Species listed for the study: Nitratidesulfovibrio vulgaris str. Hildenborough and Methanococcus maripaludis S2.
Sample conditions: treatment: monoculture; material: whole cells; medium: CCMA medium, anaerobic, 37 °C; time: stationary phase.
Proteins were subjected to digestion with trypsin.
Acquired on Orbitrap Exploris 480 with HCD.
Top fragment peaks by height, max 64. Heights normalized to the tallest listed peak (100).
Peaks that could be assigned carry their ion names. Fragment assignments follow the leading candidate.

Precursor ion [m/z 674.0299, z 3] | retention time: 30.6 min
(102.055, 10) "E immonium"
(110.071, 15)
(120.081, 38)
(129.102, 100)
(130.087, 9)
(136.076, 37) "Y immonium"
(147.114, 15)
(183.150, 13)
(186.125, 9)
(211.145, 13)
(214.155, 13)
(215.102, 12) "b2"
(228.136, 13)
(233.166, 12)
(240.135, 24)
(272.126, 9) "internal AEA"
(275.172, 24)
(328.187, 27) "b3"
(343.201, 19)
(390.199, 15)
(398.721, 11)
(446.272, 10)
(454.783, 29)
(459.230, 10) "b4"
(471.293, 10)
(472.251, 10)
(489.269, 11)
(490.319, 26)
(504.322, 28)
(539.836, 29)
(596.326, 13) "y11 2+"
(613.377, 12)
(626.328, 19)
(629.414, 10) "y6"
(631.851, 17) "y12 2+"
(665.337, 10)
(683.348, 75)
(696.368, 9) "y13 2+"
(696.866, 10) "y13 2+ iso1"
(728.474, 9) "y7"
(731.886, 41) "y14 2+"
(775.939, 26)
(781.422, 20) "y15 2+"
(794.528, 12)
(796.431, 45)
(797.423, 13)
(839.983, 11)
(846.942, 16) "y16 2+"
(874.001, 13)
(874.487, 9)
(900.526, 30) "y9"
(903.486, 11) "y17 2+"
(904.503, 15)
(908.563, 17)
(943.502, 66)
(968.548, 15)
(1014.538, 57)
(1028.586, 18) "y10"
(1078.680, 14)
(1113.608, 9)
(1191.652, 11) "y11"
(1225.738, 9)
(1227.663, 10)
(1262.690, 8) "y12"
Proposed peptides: {"VDLMVAEAYQGDVGKGIVR": "90%"}
Modifications: none
Precursor error: +10.9 ppm
Explained intensity: 26%
Residues whose order the peaks leave open: V1-D2, G11-D12, G14-R19